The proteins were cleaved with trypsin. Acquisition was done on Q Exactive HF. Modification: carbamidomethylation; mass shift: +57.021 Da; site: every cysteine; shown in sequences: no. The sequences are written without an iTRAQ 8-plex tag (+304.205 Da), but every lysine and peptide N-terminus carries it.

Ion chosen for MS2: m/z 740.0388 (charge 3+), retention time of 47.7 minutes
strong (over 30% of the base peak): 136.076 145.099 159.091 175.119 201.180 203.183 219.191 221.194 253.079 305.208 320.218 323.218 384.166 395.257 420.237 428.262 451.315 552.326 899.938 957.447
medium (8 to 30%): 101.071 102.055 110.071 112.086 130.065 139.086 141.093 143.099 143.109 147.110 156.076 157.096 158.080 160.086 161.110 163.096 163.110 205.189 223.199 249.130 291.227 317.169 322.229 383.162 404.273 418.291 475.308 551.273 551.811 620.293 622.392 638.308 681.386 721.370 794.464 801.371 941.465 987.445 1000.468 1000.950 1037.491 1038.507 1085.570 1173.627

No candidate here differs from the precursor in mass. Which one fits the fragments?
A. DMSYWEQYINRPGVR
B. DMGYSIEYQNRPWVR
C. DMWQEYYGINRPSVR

A

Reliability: near certain
Ion assignments: 101.071 -> immonium Q, 102.055 -> immonium E, 112.086 -> immonium R-17, 136.076 -> immonium Y, 159.091 -> immonium W, 175.119 -> y1, 420.237 -> b1, 428.262 -> y4, 551.273 -> b2, 551.811 -> y9^2+, 620.293 -> b3-18, 638.308 -> b3, 681.386 -> y6-17, 794.464 -> y7-17, 801.371 -> b4, 899.938 -> y14^2+, 987.445 -> b5, 1085.570 -> y9-17